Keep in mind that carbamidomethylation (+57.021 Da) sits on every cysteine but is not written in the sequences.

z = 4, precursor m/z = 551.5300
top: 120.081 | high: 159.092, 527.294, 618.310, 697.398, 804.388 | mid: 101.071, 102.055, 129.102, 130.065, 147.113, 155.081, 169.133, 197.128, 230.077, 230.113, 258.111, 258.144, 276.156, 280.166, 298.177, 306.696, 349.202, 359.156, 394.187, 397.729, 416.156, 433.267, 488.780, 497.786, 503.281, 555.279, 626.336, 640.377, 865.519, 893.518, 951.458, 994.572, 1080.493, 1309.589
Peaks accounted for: 147.113 is y1, 276.156 is y2, 503.281 is y4, 618.310 is y5, 804.388 is y6, 951.458 is y7, 1080.493 is y8, 527.294 is b4, 640.377 is b5, 697.398 is b6, 349.202 is b6++, 397.729 is b7++, 893.518 is b8, 994.572 is b9, 497.786 is b9++, 129.102 is y1-H2O, 258.144 is y2-H2O, 394.187 is y6-NH3++, 488.780 is b9-H2O++, 865.519 is a8, 155.081 is GP internal, 169.133 is PV-CO internal, 197.128 is PV internal, 230.077 is DN internal, 230.113 is EQ-CO internal, 258.111 is EQ internal, 280.166 is PVT-H2O internal, 298.177 is PVT internal, 416.156 is WDN internal, 101.071 is Q immonium, 102.055 is E immonium, 120.081 is F immonium, 159.092 is W immonium
Hits:
- LREQLGPVTQ(+0.98)EFWDNLEK [likely, 75%]
- LREQLGPVTQEFWDNLEK via the M+1 peak [long shot, 25%]
Source protein: Apolipoprotein A-I (APOA1, P02647)
Neutral mass: 2202.091 Da

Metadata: The sample was obtained from Homo sapiens. Proteins were cut into peptides with trypsin. Note that fragmentation was by HCD.